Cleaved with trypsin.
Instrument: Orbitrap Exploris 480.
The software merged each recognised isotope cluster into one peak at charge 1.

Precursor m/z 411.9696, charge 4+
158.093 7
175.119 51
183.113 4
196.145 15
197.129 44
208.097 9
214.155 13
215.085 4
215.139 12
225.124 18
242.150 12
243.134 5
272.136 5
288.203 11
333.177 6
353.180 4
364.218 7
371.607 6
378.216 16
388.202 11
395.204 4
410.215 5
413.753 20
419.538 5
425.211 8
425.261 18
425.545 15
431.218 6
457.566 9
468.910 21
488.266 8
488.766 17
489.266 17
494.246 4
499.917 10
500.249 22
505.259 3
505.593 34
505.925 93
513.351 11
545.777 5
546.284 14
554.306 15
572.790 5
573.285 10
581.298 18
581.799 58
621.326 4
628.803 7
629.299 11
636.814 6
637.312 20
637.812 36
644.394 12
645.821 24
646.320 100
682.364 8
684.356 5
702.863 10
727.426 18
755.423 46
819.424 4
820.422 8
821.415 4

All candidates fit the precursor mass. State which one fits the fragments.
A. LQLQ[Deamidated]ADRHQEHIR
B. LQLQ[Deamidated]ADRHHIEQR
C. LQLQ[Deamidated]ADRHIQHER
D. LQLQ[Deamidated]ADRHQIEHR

Candidate A: LQLQ[Deamidated]ADRHQEHIR.

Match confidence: fairly high, 95%
Assignments: 158.093 -> y1-17, 175.119 -> y1, 214.155 -> a2, 225.124 -> b2-17, 242.150 -> b2, 288.203 -> y2, 410.215 -> y6^2+, 425.261 -> y3, 488.266 -> y7^2+, 545.777 -> y8^2+, 546.284 -> b9^2+, 554.306 -> y4, 572.790 -> y9-17^2+, 581.298 -> y9^2+, 636.814 -> y10-18^2+, 637.312 -> y10-17^2+, 645.821 -> y10^2+, 682.364 -> y5, 819.424 -> y6